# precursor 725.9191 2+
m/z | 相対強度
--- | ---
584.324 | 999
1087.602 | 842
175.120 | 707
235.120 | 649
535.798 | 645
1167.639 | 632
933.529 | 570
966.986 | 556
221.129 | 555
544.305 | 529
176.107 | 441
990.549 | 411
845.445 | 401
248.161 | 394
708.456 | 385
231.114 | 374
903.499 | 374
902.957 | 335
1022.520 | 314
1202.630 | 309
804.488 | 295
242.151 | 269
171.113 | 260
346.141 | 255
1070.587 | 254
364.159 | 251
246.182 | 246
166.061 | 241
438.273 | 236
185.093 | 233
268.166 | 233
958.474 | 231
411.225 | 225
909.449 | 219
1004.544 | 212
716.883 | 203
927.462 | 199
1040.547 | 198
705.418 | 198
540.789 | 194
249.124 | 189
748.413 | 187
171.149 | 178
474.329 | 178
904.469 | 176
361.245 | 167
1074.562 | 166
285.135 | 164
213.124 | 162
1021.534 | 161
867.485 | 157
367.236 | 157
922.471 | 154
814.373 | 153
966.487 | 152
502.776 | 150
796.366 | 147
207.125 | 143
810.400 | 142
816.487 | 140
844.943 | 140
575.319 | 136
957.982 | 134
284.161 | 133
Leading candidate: GLLPHEVTASSLVK (confidence 0.99)
Modifications: none
Chemical formula: C65H111N17O20
Error: +3.1 ppm
Backbone bonds with an ion: 7 of 13
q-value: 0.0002
Measured neutral mass: 1449.824 Da
Order not fixed by the main ion series: G1-L2, T8-L12, V13-K14
What each peak is: 171.113 [b2], 246.182 [y2], 535.798 [y10^2], 575.319 [y11-H2O^2], 584.324 [y11^2], 705.418 [y7], 804.488 [y8], 933.529 [y9], 1070.587 [y10], 1074.562 [b11-H2O], 1167.639 [y11]

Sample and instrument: Sampled organism(s): Bombyx mori. Sample conditions: material: whole animal; time: pupa, day 3 post-pupation; stage: pupa. The digesting enzyme was trypsin. These are HCD spectra acquired on Orbitrap Exploris 480.